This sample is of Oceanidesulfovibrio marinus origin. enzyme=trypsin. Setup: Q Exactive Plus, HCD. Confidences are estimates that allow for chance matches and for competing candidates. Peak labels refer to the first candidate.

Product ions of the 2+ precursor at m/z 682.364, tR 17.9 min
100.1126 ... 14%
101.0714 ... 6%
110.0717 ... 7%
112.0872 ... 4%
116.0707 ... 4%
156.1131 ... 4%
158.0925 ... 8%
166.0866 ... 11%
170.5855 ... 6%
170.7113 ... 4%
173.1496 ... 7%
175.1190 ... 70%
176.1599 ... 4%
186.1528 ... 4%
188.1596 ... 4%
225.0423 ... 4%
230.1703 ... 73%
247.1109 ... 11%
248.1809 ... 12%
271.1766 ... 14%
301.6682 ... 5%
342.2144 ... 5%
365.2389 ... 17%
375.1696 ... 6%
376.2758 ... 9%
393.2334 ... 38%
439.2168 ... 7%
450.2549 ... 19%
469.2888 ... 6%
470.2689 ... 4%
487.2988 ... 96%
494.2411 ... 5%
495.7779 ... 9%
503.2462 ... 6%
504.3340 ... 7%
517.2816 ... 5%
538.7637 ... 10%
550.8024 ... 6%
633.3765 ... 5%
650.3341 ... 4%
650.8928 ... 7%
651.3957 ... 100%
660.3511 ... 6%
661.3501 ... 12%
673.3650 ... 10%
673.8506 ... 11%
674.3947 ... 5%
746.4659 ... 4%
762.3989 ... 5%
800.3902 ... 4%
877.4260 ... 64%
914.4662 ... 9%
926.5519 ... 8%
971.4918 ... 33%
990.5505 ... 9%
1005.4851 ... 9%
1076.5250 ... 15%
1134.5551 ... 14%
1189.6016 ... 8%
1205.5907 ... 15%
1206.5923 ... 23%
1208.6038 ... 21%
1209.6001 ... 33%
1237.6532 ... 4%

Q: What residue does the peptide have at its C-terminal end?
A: Arginine, i.e. R.

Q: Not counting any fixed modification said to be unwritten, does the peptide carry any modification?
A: Yes, it is modified: a TMT 6/10/11-plex tag on the N-terminus.

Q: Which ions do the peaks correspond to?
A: 175.1190: y1 +R, 487.2988: y4 +QAI, 301.6682: y5++ +D, 914.4662: y8 +PNT, 971.4918: y9 +G, 393.2334: b1 +[TMT6plex]-Y, 450.2549: b2 +G, 661.3501: b4 +PN, 762.3989: b5 +T, 877.4260: b6 +D, 1005.4851: b7 +Q, 1076.5250: b8 +A, 1189.6016: b9 +I, 158.0925: y1-NH3, 271.1766: y2-NH3, 342.2144: y3-NH3, 469.2888: y4-H2O, 470.2689: y4-NH3, 800.3902: y7-NH3, 365.2389: a1, 673.8506: p-NH3++, 101.0714: immonium Q, 112.0872: immonium R-NH3, 230.1703: intact tag

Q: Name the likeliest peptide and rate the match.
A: [TMT6plex]-YGPNTDQAIR (almost certain)

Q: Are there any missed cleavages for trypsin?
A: There are none.

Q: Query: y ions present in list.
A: y1, y4, y5, y8 and y9.

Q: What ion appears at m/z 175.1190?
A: The ion y1 accounts for m/z 175.1190: the last residue (R), charge 1+.

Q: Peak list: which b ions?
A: b1, b2, b4, b5, b6, b7, b8 and b9.